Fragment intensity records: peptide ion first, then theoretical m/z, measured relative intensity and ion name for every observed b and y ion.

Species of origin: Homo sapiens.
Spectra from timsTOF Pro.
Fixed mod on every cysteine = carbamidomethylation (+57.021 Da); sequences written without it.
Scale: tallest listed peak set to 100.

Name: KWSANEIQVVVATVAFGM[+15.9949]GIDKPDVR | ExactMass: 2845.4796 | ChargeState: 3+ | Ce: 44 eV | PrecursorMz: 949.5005
Peak m/z | RelativeIntensity | label
:-: | :-: | :-:
274.19 | 100 | y2
307.68 | 26 | y5²⁺
315.18 | 36 | b2
365.20 | 29 | y6²⁺
402.21 | 8 | b3
415.21 | 16 | b7²⁺
421.74 | 34 | y7²⁺
450.25 | 20 | y8²⁺
473.25 | 27 | b4
479.24 | 21 | b8²⁺
486.27 | 25 | y4
523.77 | 23 | y9²⁺
528.78 | 78 | b9²⁺
552.28 | 37 | y10²⁺
578.31 | 84 | b10²⁺
587.29 | 11 | b5
614.36 | 88 | y5
625.81 | 34 | y11²⁺
627.85 | 35 | b11²⁺
661.33 | 35 | y12²⁺
663.36 | 47 | b12²⁺
710.87 | 13 | y13²⁺
713.89 | 39 | b13²⁺
716.34 | 37 | b6
729.39 | 56 | y6
761.39 | 12 | y14²⁺
763.42 | 18 | b14²⁺
796.91 | 32 | y15²⁺
798.94 | 28 | b15²⁺
829.42 | 35 | b7
842.47 | 26 | y7
846.44 | 13 | y16²⁺
872.48 | 27 | b16²⁺
895.98 | 27 | y17²⁺
899.49 | 30 | y8
900.99 | 20 | b17²⁺
945.51 | 28 | y18²⁺
957.48 | 26 | b8
974.50 | 23 | b18²⁺
1003.01 | 21 | b19²⁺
1009.54 | 28 | y19²⁺
1046.53 | 8 | y9
1056.55 | 17 | b9
1059.56 | 14 | b20²⁺
1066.08 | 3 | y20²⁺
1103.55 | 18 | y10
1117.07 | 15 | b21²⁺
1130.60 | 19 | y21²⁺
1155.62 | 21 | b10
1181.12 | 15 | b22²⁺
1187.63 | 8 | y22²⁺
1223.14 | 17 | y23²⁺
1250.62 | 36 | y11
1254.68 | 18 | b11
1266.66 | 34 | y24²⁺
1287.16 | 31 | b24²⁺
1321.66 | 20 | y12
1325.72 | 13 | b12
1359.70 | 22 | y25²⁺
1420.73 | 3 | y13
1426.77 | 10 | b13
1521.77 | 3 | y14
1525.84 | 7 | b14
1592.81 | 20 | y15
1596.87 | 8 | b15

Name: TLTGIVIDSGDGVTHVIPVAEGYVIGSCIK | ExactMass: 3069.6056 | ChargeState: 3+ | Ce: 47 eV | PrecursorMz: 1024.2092
Peak m/z | RelativeIntensity | label
:-: | :-: | :-:
316.19 | 32 | b3
373.21 | 44 | b4
420.23 | 26 | y3
486.29 | 46 | b5
564.28 | 18 | y5
585.36 | 28 | b6
598.80 | 51 | y11²⁺
677.37 | 41 | y6
696.86 | 65 | y13²⁺
698.44 | 31 | b7
733.88 | 42 | b15²⁺
783.41 | 36 | b16²⁺
813.47 | 6 | b8
839.95 | 38 | b17²⁺
900.50 | 28 | b9
939.50 | 33 | y8
971.53 | 17 | y18²⁺
996.52 | 35 | y9
1000.04 | 30 | y19²⁺
1072.55 | 21 | b11
1125.56 | 31 | y10
1129.57 | 46 | b12
1129.58 | 33 | y22²⁺
1187.09 | 100 | y23²⁺
1196.60 | 24 | y11
1243.63 | 23 | y24²⁺
1293.17 | 24 | y25²⁺
1295.67 | 15 | y12
1378.22 | 8 | y27²⁺
1392.72 | 15 | y13
1428.74 | 26 | y28²⁺

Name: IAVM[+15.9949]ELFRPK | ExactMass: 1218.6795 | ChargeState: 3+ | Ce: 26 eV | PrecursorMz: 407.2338
Peak m/z | RelativeIntensity | label
:-: | :-: | :-:
244.17 | 16 | y2
284.20 | 18 | b3
400.27 | 15 | y3
431.23 | 29 | b4
468.75 | 42 | y7²⁺
488.77 | 41 | b8²⁺
547.34 | 85 | y4
553.80 | 40 | y9²⁺
660.42 | 100 | y5
789.46 | 78 | y6
936.50 | 15 | y7

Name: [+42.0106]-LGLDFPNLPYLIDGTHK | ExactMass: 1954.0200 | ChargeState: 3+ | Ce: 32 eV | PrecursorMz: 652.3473
Peak m/z | RelativeIntensity | label
:-: | :-: | :-:
326.21 | 44 | b3
441.23 | 41 | b4
442.24 | 100 | y4
522.28 | 54 | y9²⁺
557.27 | 20 | y5
578.82 | 42 | y10²⁺
588.30 | 35 | b5
670.35 | 9 | y6
684.37 | 54 | y12²⁺
685.36 | 36 | b6
783.44 | 8 | y7
799.40 | 17 | b7
946.50 | 22 | y8
1043.55 | 12 | y9
1156.64 | 45 | y10

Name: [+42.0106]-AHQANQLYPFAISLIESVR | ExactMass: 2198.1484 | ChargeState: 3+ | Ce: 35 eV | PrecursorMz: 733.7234
Peak m/z | RelativeIntensity | label
:-: | :-: | :-:
346.66 | 58 | b6²⁺
361.22 | 12 | y3
403.20 | 47 | b7²⁺
450.21 | 33 | b4
484.73 | 57 | b8²⁺
490.26 | 52 | y4
533.26 | 42 | b9²⁺
564.25 | 7 | b5
603.35 | 100 | y5
606.79 | 33 | b10²⁺
616.36 | 41 | y11²⁺
692.31 | 48 | b6
697.89 | 28 | y12²⁺
716.43 | 31 | y6
803.46 | 45 | y7
805.40 | 52 | b7
916.55 | 24 | y8
968.46 | 28 | b8
987.58 | 29 | y9
1134.65 | 8 | y10
1231.70 | 52 | y11
1283.62 | 15 | b11

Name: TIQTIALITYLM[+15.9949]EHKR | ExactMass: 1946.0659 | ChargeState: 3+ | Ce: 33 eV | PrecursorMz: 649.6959
Peak m/z | RelativeIntensity | label
:-: | :-: | :-:
285.16 | 51 | y4²⁺
343.20 | 68 | b3
440.27 | 20 | y3
444.25 | 57 | b4
547.28 | 57 | y8²⁺
569.32 | 23 | y4
603.82 | 39 | y9²⁺
628.37 | 42 | b6
660.36 | 45 | y10²⁺
695.88 | 40 | y11²⁺
716.35 | 54 | y5
741.45 | 36 | b7
752.42 | 53 | y12²⁺
802.95 | 100 | y13²⁺
829.43 | 37 | y6
866.97 | 25 | y14²⁺
992.50 | 42 | y7
1093.55 | 22 | y8
1206.63 | 8 | y9
1319.71 | 36 | y10
1390.75 | 18 | y11

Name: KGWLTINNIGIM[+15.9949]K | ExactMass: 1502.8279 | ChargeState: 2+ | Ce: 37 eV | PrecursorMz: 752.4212
Peak m/z | RelativeIntensity | label
:-: | :-: | :-:
294.15 | 100 | y2
372.20 | 23 | b3
464.25 | 9 | y4
485.29 | 42 | b4
577.34 | 9 | y5
586.33 | 39 | b5
691.38 | 20 | y6
699.42 | 42 | b6
805.42 | 18 | y7
813.46 | 51 | b7
918.51 | 19 | y8
927.50 | 10 | b8
1019.56 | 19 | y9
1040.59 | 26 | b9
1097.61 | 40 | b10
1132.64 | 22 | y10
1210.69 | 10 | b11

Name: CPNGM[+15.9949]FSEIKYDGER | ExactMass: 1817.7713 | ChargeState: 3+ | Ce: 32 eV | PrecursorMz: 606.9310
Peak m/z | RelativeIntensity | label
:-: | :-: | :-:
258.09 | 30 | b2
361.18 | 26 | y3
372.13 | 10 | b3
384.19 | 41 | y6²⁺
429.16 | 21 | b4
440.73 | 38 | y7²⁺
476.21 | 65 | y4
505.25 | 11 | y8²⁺
548.77 | 31 | y9²⁺
576.19 | 23 | b5
622.30 | 27 | y10²⁺
639.27 | 100 | y5
695.82 | 29 | y11²⁺
723.26 | 31 | b6
724.33 | 26 | y12²⁺
767.37 | 56 | y6
781.35 | 25 | y13²⁺
810.29 | 14 | b7
829.88 | 24 | y14²⁺
880.45 | 22 | y7
939.33 | 16 | b8
1009.49 | 10 | y8
1052.42 | 22 | b9
1096.53 | 26 | y9
1243.60 | 34 | y10
1390.63 | 5 | y11